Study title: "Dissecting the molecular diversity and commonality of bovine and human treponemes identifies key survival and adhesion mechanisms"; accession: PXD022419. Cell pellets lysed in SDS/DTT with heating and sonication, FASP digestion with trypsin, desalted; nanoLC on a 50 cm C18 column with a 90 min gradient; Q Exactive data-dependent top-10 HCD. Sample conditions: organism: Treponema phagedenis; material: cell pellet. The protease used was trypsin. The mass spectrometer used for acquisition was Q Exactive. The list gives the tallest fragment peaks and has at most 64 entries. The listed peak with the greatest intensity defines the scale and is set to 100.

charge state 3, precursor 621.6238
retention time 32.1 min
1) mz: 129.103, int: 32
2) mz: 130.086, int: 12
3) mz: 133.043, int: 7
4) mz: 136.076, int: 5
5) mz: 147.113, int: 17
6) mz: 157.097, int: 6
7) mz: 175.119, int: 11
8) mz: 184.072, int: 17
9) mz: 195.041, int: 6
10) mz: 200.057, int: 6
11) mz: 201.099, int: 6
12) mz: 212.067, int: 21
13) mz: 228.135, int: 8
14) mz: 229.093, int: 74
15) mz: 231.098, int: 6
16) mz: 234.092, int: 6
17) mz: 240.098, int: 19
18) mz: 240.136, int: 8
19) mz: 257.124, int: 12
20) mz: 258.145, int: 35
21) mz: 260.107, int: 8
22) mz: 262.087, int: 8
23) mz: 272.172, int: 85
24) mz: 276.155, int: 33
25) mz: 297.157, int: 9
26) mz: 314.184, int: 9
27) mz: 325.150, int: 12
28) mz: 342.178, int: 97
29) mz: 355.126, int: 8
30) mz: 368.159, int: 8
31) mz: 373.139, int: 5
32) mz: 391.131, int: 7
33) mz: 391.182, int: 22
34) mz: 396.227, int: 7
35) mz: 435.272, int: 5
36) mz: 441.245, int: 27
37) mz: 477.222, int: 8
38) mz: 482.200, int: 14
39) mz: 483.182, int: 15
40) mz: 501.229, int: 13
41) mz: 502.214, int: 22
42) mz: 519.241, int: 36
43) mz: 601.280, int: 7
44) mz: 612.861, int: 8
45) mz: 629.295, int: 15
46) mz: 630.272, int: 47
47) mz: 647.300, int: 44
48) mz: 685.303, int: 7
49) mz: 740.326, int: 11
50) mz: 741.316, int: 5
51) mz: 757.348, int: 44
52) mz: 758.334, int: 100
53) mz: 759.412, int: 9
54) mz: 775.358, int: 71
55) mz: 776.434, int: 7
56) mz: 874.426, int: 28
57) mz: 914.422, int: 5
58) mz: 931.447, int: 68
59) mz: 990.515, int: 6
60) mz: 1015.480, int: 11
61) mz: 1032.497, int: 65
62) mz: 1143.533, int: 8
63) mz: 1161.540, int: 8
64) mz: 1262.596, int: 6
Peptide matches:
- NNLVC(+57.02)TETGVQQQDEK	very high
PTMs: carbamidomethylation on C5
Mass error: +1.1 ppm
Explained intensity: 78%
Cleavages seen: 14 of 15
Measured neutral mass: 1861.850 Da
Stretches of unproven order: none
Peak assignments:
y1: 147.113
y2: 276.155
y3: 391.182
y4: 519.241
y5: 647.300
y6: 775.358
y7: 874.426
y8: 931.447
y9: 1032.497
y10: 1161.540
y11: 1262.596
b2: 229.093
b3: 342.178
b4: 441.245
b5: 601.280
y1-H2O: 129.103
y1-NH3: 130.086
y2-H2O: 258.145
y4-H2O: 501.229
y4-NH3: 502.214
y5-H2O: 629.295
y5-NH3: 630.272
y6-H2O: 757.348
y6-NH3: 758.334
y8-NH3: 914.422
y10-H2O: 1143.533
b2-NH3: 212.067
b3-NH3: 325.150
b6-NH3: 685.303
a2: 201.099
a3: 314.184
internal GV: 157.097
internal NL: 228.135
internal TE: 231.098
internal C(+57.02)T-CO: 234.092
internal QQ: 257.124
internal VC(+57.02): 260.107
internal C(+57.02)T: 262.087
internal C(+57.02)TE: 391.131
imm(C(cam)): 133.043